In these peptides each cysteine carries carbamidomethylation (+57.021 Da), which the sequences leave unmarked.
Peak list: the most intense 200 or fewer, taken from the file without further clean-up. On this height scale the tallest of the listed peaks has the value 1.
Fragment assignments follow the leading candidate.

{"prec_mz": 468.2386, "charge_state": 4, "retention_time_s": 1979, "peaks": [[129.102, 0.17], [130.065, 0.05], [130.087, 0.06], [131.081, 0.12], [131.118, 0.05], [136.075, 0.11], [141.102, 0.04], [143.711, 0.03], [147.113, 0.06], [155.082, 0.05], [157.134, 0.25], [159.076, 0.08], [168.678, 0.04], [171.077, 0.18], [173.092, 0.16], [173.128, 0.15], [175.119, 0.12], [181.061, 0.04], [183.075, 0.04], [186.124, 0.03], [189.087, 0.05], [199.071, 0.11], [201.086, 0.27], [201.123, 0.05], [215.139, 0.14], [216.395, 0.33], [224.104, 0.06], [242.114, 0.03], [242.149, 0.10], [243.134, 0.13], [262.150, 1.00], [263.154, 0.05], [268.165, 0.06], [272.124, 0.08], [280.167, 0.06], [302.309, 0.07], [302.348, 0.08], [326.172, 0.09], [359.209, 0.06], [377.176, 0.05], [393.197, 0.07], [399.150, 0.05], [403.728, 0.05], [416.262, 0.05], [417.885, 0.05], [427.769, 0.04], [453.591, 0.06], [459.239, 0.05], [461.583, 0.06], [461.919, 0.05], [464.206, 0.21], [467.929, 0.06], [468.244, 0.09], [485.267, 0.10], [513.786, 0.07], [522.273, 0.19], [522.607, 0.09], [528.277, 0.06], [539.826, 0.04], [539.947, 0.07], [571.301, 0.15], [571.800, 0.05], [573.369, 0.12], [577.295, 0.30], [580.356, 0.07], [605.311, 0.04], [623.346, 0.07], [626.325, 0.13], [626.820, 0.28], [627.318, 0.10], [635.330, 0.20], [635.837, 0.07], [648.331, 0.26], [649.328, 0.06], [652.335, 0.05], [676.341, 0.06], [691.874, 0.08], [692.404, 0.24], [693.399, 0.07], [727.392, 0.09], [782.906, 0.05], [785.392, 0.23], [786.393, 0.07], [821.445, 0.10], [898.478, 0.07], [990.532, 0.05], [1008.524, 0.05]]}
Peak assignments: y1+ +R (175.119) | y2+ +S (262.150) | y3+ +D (377.176) | y4+ +S (464.206) | y5+ +L (577.295) | y6+ +A (648.331) | y7+ +H (785.392) | y7++ (393.197) | y8+ +L (898.478) | y9++ +K (513.786) | y10++ +D (571.301) | y11++ +Q (635.330) | y12++ +L (691.874) | y12+++ (461.583) | y13++ +A (727.392) | y13+++ (485.267) | y14+++ +E (528.277) | y11-H2O++ (626.325) | y11-NH3++ (626.820) | y14-H2O++ (782.906) | b2-H2O+ (199.071) | b4-H2O+ (399.150) | a2+ (189.087) | int. SA-CO (131.081) | int. SA (159.076) | int. AE-CO (173.092) | int. LS-CO (173.128) | int. AE-H2O (183.075) | int. AE (201.086) | int. LS (201.123) | int. LQ (242.149) | int. AEA (272.124) | y2+ iso1 (263.154) | y12+++ iso1 (461.919) | y10++ iso1 (571.800) | y11-NH3++ iso1 (627.318) | y11++ iso1 (635.837) | y7+ iso1 (786.393)
Peptide: ESAEALQDKLHALSDSR
Estimated probability: 99%
Monoisotopic mass: 1868.9228 Da; Error: +1.3 ppm; Bonds covered: 14 of 16; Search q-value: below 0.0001; Measured neutral mass: 1868.925 Da; Residues the ladder does not order: E1-A3

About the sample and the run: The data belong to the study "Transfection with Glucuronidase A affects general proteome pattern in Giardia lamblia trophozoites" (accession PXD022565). The material is from Giardia duodenalis assemblage B. Sample conditions: strain: WBC6; material: trophozoites; genotype: wild type (untransfected); medium: modified TYI-S-33. Cleavage enzyme: trypsin. Acquisition: HCD on Q Exactive HF.